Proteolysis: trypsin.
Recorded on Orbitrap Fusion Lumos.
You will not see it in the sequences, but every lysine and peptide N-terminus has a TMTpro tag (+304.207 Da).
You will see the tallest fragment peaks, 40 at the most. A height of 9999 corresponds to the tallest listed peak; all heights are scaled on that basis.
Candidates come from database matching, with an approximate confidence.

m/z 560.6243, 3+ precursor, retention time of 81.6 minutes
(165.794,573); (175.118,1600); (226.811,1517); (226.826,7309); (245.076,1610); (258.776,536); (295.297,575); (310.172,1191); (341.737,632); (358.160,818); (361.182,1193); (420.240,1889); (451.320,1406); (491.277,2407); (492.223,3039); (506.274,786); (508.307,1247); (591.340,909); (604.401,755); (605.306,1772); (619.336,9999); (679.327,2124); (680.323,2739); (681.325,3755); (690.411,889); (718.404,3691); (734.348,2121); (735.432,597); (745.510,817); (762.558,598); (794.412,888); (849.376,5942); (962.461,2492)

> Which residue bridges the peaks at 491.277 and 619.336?
Here the gap is 128.059, a match for glutamine (Q) with its residue mass of 128.059.

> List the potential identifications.
DAQVLDELMGER
Probability: 0.99
Lower-ranked matches: n/a

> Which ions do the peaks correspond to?
y1 175.118 | internal-DE 245.076 | internal-LDE 358.160 | y3 361.182 | b1 420.240 | b2 491.277 | y4 492.223 | a3 591.340 | y5 605.306 | b3 619.336 | a4 690.411 | b4 718.404 | y6 734.348 | y7 849.376 | y8 962.461

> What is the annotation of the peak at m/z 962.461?
The peak at m/z 962.461 comes from y8, that is, the last 8 residues (LDELMGER), charge 1+.

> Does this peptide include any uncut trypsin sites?
None.